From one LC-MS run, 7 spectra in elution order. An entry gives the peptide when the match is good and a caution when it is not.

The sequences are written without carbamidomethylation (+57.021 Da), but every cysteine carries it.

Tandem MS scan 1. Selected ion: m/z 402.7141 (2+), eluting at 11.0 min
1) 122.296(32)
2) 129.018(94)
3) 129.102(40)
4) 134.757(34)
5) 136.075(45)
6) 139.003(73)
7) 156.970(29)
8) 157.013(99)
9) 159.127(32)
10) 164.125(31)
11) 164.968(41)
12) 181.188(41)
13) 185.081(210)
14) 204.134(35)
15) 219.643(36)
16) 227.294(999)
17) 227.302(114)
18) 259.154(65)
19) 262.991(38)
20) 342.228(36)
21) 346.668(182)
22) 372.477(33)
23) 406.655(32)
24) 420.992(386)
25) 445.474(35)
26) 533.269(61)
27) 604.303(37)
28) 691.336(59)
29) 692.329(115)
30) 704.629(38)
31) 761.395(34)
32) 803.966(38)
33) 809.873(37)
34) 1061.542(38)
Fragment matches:
533.269: y5
604.303: y6 +A
691.336: y7 +S
ID: LSAEASAR
Confidence: fair

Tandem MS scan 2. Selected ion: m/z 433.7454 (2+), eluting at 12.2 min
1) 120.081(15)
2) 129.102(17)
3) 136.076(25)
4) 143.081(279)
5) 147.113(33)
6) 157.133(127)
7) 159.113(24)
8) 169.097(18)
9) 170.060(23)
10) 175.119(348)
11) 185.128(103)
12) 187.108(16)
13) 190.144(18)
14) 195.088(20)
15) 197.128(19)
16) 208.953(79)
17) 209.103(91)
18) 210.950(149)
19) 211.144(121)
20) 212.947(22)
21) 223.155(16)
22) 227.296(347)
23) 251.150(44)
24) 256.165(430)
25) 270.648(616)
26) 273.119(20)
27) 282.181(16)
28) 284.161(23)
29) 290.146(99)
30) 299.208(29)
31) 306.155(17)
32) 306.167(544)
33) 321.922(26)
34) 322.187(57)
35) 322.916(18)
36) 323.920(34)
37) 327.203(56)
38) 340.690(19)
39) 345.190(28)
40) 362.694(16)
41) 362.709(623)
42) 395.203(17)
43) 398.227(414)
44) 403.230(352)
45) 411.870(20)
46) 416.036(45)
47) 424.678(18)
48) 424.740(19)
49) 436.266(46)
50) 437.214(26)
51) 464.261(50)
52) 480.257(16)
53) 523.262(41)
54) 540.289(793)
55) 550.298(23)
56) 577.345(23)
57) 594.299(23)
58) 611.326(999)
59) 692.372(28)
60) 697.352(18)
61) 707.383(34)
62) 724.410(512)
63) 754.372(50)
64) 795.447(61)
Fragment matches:
175.119: y1 +R
290.146: y2 +D
540.289: y4 +IH
270.648: y4^2
611.326: y5 +A
306.167: y5^2
185.128: b2 +LA
256.165: b3 +A
327.203: b4 +A
577.345: b6 +IH
692.372: b7 +D
273.119: y2-NH3
523.262: y4-NH3
594.299: y5-NH3
157.133: a2
299.208: a4
424.740: p-H2O^2
143.081: AA internal
223.155: IH-CO internal
251.150: IH internal
322.187: AIH internal
437.214: AIHD internal
ID: LAAAIHDR
Confidence: speculative
Lower-ranked matches: ALAAIHDR (speculative); LAAAHIDR (speculative)
Two adjacent residues could be the other way round.

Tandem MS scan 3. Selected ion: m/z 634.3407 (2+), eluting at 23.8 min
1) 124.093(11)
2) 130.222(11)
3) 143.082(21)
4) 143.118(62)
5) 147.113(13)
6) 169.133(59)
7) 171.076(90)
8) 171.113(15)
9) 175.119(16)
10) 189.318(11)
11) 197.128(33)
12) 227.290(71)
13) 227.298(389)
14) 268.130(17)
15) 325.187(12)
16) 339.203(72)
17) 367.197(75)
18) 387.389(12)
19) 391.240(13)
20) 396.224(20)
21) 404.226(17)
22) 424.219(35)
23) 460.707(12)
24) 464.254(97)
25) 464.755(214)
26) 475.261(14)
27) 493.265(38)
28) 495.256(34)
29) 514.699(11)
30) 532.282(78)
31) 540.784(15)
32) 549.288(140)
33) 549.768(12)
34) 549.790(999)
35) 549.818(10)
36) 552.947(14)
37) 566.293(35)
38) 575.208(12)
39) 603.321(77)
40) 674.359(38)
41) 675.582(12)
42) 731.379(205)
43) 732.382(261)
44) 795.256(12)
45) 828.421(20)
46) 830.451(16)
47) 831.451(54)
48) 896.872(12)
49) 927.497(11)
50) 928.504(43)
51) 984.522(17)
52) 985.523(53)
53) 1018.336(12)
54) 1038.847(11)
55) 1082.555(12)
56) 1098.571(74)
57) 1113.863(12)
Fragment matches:
175.119: y1 +R
603.321: y5
674.359: y6 +A
339.203: b3 +QLP
ID: QLPPSAATVNNR
Confidence: tentative

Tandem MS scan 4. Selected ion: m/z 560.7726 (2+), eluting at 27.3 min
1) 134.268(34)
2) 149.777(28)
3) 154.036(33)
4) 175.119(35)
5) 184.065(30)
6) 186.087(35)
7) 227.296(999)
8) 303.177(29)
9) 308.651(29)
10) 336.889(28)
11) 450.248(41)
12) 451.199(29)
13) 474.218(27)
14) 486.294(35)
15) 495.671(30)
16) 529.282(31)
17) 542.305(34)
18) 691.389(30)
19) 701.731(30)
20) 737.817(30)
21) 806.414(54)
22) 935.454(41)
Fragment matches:
175.119: y1 +R
303.177: y2 +Q
450.248: y3 +F
691.389: y5 +QL
806.414: y6 +D
935.454: y7 +E
186.087: b2 +AN
ID: ANEDQLFQR
Confidence: firm
Theoretical neutral mass: 1119.5309 Da
Precursor error: -0.2 ppm
Share of listed intensity explained: 16%
Bonds covered: 6 of 8
Order not fixed by the main ion series: A1-N2, Q5-L6

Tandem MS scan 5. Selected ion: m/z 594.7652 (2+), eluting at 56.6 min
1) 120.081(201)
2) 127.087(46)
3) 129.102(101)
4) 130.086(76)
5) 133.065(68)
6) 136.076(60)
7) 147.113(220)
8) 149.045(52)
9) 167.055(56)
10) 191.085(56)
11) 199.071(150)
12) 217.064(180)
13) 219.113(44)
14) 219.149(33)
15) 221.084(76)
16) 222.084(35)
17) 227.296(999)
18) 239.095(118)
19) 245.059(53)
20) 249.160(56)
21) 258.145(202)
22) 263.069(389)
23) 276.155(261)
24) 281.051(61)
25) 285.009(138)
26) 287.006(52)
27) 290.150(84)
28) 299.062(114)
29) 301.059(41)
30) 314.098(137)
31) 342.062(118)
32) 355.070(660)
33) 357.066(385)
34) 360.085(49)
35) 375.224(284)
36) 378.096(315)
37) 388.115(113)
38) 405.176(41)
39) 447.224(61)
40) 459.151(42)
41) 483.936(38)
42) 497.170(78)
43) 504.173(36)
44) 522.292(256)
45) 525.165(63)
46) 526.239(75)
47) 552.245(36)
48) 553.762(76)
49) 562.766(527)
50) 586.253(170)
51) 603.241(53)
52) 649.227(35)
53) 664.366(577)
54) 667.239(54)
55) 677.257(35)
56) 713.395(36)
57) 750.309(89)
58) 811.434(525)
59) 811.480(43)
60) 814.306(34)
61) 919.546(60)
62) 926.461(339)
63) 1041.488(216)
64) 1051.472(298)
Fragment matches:
147.113: y1 +K
375.224: y3 +LD
522.292: y4 +F
667.239: b5
814.306: b6 +F
129.102: y1-H2O
130.086: y1-NH3
649.227: b5-H2O
586.253: p-NH3^2
120.081: imm F
136.076: imm Y
ID: (ac)-MENYSFLDK
Confidence: good
Theoretical neutral mass: 1187.5169 Da
Precursor error: -0.9 ppm
Share of listed intensity explained: 15%
Bonds covered: 3 of 8
Order not fixed by the main ion series: M1-S5, L7-D8

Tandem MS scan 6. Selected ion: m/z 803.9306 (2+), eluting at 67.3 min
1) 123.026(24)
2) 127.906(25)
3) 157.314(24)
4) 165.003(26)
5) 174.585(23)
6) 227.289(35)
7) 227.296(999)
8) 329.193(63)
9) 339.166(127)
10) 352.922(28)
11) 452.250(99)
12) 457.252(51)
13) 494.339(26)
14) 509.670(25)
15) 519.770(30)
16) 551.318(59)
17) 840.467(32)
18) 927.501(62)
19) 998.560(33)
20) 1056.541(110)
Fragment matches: no assignments
ID: unknown

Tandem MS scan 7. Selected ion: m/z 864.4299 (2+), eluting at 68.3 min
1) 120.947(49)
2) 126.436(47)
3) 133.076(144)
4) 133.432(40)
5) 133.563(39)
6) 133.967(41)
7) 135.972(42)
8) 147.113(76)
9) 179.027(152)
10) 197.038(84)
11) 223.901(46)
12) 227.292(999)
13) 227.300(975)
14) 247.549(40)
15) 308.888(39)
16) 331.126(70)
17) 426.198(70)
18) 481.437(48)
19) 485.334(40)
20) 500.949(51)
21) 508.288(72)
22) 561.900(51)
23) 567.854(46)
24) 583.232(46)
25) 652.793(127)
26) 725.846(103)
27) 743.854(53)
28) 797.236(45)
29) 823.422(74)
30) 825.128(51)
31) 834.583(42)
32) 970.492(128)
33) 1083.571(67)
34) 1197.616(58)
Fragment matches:
147.113: y1 +K
823.422: y7
970.492: y8 +F
1083.571: y9 +L
1197.616: y10 +N
331.126: b3 +ENS
426.198: b4-H2O
ID: ENSLSNLFTM(ox)TVEVK
Confidence: good
Theoretical neutral mass: 1726.8448 Da
Precursor error: +0.3 ppm
Share of listed intensity explained: 13%
Bonds covered: 6 of 14
Order not fixed by the main ion series: E1-S3, L4-S5, T9-V14

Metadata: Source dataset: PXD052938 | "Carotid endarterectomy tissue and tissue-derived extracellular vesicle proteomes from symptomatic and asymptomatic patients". Taxonomy: Homo sapiens. Carotid endarterectomy specimens from symptomatic and asymptomatic patients were dissected into the maximally diseased plaque zone and adjacent marginal zones. Extracellular vesicles were isolated from each region and profiled by label-free proteomics alongside a subset of intact tissues. The aim is to see how the plaque vesicle proteome differs by symptom status and tissue region. Digest: trypsin. The peptide ions were fragmented by HCD; the mass spectrometer was Orbitrap Exploris 480.